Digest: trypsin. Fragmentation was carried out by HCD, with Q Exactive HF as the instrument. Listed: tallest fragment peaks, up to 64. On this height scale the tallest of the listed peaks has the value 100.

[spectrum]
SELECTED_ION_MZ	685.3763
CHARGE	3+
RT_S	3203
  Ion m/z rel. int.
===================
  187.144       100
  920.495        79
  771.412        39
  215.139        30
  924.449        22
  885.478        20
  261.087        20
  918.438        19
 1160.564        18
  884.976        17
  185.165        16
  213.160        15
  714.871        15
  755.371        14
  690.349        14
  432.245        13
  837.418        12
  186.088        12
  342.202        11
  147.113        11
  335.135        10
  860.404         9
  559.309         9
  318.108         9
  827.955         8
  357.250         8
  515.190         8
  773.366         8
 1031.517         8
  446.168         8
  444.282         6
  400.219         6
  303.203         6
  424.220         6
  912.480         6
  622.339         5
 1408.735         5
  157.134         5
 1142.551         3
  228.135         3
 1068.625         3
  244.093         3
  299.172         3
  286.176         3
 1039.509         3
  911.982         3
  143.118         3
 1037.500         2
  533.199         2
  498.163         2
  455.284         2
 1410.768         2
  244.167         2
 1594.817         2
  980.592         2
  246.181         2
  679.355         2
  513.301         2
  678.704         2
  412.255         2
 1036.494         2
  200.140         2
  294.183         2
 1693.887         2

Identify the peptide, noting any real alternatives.
1. TIANIIADRLLSPEDEGVK: 0.99

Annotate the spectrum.
147.113 (y1), 246.181 (y2), 303.203 (y3), 432.245 (y4), 773.366 (y7), 860.404 (y8), 679.355 (y12++), 714.871 (y13++), 771.412 (y14++), 827.955 (y15++), 884.976 (y16++), 920.495 (y17++), 215.139 (b2), 286.176 (b3), 400.219 (b4), 513.301 (b5), 911.982 (y17-NH3++), 187.144 (a2), 186.088 (int. AN), 200.140 (int. NI-CO), 228.135 (int. NI), 299.172 (int. IAN), 412.255 (int. IANI), 885.478 (y16++ isotope), 912.480 (y17-NH3++ isotope)

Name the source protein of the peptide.
Serine hydroxymethyltransferase (glyA, P77962), residues 381 to 399.

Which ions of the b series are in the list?
b2, b3, b4 and b5.

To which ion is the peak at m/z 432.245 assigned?
The peak at m/z 432.245 is assigned to y4, which represents the last 4 residues (EGVK), charge 1+.